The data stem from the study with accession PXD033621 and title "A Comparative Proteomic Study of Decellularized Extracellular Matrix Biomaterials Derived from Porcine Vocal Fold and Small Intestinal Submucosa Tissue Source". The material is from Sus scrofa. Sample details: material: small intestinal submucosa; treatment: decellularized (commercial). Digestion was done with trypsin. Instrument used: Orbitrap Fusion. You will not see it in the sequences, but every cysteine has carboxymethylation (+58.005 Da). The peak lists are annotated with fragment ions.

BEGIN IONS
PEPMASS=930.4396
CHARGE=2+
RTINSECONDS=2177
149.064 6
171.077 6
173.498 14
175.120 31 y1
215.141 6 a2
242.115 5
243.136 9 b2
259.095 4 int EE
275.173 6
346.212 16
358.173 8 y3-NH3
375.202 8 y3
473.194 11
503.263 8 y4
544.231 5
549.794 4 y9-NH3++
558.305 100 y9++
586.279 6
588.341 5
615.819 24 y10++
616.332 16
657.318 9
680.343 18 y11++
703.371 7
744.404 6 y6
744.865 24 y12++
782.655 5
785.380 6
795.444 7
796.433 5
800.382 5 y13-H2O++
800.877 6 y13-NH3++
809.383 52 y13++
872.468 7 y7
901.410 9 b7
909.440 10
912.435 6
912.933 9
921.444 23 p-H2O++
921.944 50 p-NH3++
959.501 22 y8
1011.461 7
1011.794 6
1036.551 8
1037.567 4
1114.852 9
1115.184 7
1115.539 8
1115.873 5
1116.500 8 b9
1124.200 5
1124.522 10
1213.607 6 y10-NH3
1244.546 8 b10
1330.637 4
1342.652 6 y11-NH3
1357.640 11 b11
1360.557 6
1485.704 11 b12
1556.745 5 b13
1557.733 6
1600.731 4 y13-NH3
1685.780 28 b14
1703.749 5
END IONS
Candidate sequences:
  LEEEEDRSQQLQAER: 99%
Error: -0.6 ppm | Share of listed intensity explained: 67% | Cleavages seen: 13 of 14 | Observed mass: 1858.865 Da